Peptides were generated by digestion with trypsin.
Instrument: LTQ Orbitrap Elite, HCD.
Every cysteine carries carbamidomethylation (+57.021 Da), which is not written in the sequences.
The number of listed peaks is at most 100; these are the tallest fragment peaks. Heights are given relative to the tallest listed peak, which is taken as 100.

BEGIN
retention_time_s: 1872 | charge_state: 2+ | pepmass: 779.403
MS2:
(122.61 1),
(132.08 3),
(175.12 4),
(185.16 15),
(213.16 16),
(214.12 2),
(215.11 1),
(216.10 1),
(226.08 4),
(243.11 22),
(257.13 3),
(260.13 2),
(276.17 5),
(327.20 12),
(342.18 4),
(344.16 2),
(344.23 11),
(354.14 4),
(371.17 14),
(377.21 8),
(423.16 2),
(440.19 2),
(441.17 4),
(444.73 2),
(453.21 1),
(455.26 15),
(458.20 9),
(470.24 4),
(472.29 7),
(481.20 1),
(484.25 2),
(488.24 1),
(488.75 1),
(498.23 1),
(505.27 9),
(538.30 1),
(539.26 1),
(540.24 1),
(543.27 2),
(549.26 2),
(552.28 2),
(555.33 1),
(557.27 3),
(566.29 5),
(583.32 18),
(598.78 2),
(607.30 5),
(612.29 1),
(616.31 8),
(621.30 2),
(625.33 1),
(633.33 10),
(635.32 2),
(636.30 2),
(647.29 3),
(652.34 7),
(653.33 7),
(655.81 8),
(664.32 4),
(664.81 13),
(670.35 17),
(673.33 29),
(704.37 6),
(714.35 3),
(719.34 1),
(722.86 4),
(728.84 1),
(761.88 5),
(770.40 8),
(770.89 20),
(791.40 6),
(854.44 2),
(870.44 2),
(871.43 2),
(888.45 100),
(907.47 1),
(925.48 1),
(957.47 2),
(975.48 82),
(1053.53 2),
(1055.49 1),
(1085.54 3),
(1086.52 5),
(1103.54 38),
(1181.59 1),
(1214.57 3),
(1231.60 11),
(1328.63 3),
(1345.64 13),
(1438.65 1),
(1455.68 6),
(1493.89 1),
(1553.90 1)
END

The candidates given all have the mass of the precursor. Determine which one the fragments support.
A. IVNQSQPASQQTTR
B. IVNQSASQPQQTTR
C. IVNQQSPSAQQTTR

The answer is IVNQQSPSAQQTTR, option C. Per candidate, the matched b and y ions number 22 for A, 18 for B and 26 for C.

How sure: firm, 99%
Assignments: 175.12 (y1) | 276.17 (y2) | 377.21 (y3) | 505.27 (y4) | 633.33 (y5) | 704.37 (y6) | 791.40 (y7) | 888.45 (y8) | 444.73 (y8++) | 975.48 (y9) | 488.24 (y9++) | 1103.54 (y10) | 1231.60 (y11) | 616.31 (y11++) | 1345.64 (y12) | 673.33 (y12++) | 722.86 (y13++) | 213.16 (b2) | 327.20 (b3) | 455.26 (b4) | 583.32 (b5) | 670.35 (b6) | 854.44 (b8) | 925.48 (b9) | 1053.53 (b10) | 1181.59 (b11) | 870.44 (y8-H2O) | 871.43 (y8-NH3) | 957.47 (y9-H2O) | 1086.52 (y10-NH3) | 543.27 (y10-H2O++) | 1214.57 (y11-NH3) | 607.30 (y11-H2O++) | 1328.63 (y12-NH3) | 664.32 (y12-H2O++) | 664.81 (y12-NH3++) | 714.35 (y13-NH3++) | 566.29 (b5-NH3) | 652.34 (b6-H2O) | 653.33 (b6-NH3) | 907.47 (b9-H2O) | 185.16 (a2) | 555.33 (a5) | 770.40 (prec-H2O++) | 770.89 (prec-NH3++) | 214.12 (internal VN) | 215.11 (internal NQ-CO) | 216.10 (internal QS) | 243.11 (internal NQ) | 257.13 (internal QQ) | 342.18 (internal VNQ) | 344.16 (internal QQS) | 371.17 (internal NQQ) | 458.20 (internal NQQS) | 470.24 (internal VNQQ) | 488.75 (y9++ isotope)